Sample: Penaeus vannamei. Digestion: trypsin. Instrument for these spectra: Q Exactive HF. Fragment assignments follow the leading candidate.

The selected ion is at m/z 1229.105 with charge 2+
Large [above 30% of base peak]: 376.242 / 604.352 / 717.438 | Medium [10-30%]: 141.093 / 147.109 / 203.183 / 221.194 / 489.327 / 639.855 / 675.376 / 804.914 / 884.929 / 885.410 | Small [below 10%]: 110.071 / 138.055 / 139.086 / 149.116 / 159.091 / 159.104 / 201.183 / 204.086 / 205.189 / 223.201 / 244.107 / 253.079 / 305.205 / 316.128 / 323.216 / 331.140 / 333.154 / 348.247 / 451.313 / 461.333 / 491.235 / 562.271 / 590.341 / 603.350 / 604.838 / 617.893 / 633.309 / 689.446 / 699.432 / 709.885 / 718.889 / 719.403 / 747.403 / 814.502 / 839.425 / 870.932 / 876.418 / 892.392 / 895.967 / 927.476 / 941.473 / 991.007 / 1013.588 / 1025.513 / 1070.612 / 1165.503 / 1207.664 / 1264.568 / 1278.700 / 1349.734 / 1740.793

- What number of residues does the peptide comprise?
  It contains 22 residues.

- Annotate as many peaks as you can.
  y3 (333.154) | y18 (1740.793) | b1 (376.242) | b2 (489.327) | b3 (604.352) | b4 (717.438) | b5 (814.502) | b7 (1013.588) | b8 (1070.612) | b9 (1207.664) | b10 (1278.700) | b11 (1349.734) | b11²⁺ (675.376) | b12²⁺ (718.889) | b13²⁺ (747.403) | b14²⁺ (804.914) | b15²⁺ (884.929) | b16²⁺ (941.473) | b17²⁺ (991.007) | b4-H2O (699.432) | b12-H2O²⁺ (709.885) | b15-NH3²⁺ (876.418) | b18-H2O²⁺ (1025.513) | a2 (461.333) | a4 (689.446) | internal-GW (244.107) | internal-SGW (331.140) | internal-PAQGH (491.235) | internal-PAQGHA (562.271) | immonium H (110.071) | immonium W (159.091)

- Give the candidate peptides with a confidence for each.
  [iTRAQ8plex]-AIDIPAQGHAASGDC[Carbamidomethyl]IVSGWGA
Assignment confidence: 99%
Also possible: none close

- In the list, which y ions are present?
  y3 and y18.

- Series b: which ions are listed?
  b1, b2, b3, b4, b5, b7, b8, b9, b10, b11, b12, b13, b14, b15, b16 and b17.

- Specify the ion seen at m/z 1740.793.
  The peak at m/z 1740.793 is the ion y18, which here means the last 18 residues (PAQGHAASGDCIVSGWGA), charge 1+.

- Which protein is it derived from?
  Trypsinogen 2 (C7M84_012950, A0A3R7M136), residues 147 to 168; the same sequence is also encoded elsewhere (other genes: 4).